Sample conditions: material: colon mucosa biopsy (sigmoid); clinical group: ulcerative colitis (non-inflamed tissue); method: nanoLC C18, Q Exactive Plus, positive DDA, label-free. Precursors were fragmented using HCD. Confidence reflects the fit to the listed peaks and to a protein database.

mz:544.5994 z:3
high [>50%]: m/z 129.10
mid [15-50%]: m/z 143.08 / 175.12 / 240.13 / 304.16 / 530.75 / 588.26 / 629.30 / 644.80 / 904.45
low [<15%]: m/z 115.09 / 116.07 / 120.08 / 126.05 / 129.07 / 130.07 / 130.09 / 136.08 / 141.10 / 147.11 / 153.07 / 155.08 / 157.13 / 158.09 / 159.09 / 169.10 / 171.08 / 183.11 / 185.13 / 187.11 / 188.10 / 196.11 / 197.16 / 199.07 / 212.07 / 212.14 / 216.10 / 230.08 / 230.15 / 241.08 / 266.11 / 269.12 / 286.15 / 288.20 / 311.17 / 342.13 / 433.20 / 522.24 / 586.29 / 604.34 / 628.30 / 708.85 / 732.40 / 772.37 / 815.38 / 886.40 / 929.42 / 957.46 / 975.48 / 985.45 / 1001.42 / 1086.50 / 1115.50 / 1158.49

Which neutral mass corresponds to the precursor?
That works out to 1630.776 Da: (m/z − 1.00728) × 3.

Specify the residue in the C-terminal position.
The residue is arginine (R).

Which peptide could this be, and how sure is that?
NTKLDNNWGREER
Match confidence: high, 99%

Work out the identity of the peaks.
175.12 is y1 | 304.16 is y2 | 433.20 is y3 | 530.75 is y8²⁺ | 588.26 is y9²⁺ | 644.80 is y10²⁺ | 708.85 is y11²⁺ | 216.10 is b2 | 158.09 is y1-NH3 | 286.15 is y2-H2O | 629.30 is y5-NH3 | 815.38 is y6-NH3 | 929.42 is y7-NH3 | 522.24 is y8-NH3²⁺ | 1158.49 is y9-NH3 | 199.07 is b2-NH3 | 188.10 is a2 | 159.09 is W immonium

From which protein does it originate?
Galectin-3 (LGALS3, P17931), residues 174 to 186.

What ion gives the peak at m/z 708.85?
Peak at m/z 708.85, assigned y11²⁺: the last 11 residues (KLDNNWGREER), charge 2+.

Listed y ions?
y1, y2, y3, y8, y9, y10 and y11.

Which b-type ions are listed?
b2.